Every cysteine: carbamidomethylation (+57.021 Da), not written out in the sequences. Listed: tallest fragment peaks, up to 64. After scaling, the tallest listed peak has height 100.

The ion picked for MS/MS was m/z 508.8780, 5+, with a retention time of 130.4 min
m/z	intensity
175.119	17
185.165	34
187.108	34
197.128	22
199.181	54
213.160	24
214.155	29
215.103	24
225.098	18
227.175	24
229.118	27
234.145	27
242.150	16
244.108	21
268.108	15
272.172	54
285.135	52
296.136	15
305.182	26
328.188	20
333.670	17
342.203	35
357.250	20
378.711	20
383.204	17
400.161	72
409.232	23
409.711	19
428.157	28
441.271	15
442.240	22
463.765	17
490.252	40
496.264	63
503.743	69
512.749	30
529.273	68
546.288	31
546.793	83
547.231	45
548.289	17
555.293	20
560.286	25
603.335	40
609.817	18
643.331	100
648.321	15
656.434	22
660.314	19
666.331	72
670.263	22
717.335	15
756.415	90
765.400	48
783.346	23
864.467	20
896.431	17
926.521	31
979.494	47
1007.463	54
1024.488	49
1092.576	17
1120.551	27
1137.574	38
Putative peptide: QLLDAAHSMGIVVLLDVVHSHASK
Estimated confidence: almost certain, 99%
Modified residues: none; Monoisotopic mass: 2539.3581 Da; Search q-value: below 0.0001; Protein match: 1,4-alpha-glucan branching enzyme (gbe1b, A0A8C4IFP1); Location: 257-280; Organism: Dicentrarchus labrax; Measured neutral mass: 2539.354 Da; Residues the ladder does not order: Q1-L2, L3-G10, S23-K24
Fragment assignments:
m/z 234.15: y2
m/z 305.18: y3
m/z 442.24: y4
m/z 529.27: y5
m/z 666.33: y6
m/z 333.67: y6²⁺
m/z 765.40: y7
m/z 383.20: y7²⁺
m/z 864.47: y8
m/z 979.49: y9
m/z 490.25: y9²⁺
m/z 1092.58: y10
m/z 546.79: y10²⁺
m/z 603.34: y11²⁺
m/z 242.15: b2
m/z 1024.49: b10
m/z 512.75: b10²⁺
m/z 1137.57: b11
m/z 648.32: y6-H2O
m/z 409.71: b8-H2O²⁺
m/z 1007.46: b10-NH3
m/z 503.74: b10-H2O²⁺
m/z 1120.55: b11-NH3
m/z 560.29: b11-H2O²⁺
m/z 609.82: b12-H2O²⁺
m/z 214.16: a2
m/z 185.17: internal-IV-CO
m/z 187.11: internal-DV-CO
m/z 199.18: internal-LL-CO
m/z 213.16: internal-IV
m/z 215.10: internal-DV
m/z 225.10: internal-HS
m/z 227.18: internal-LL
m/z 229.12: internal-LD
m/z 296.14: internal-AHS
m/z 328.19: internal-LDV
m/z 342.20: internal-LLD
m/z 441.27: internal-VLLD

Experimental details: Source organism: Dicentrarchus labrax. Conditions of this sample: material: liver; time: 85 days of feeding. Digestion of the proteins employed trypsin. Data were collected on Q Exactive.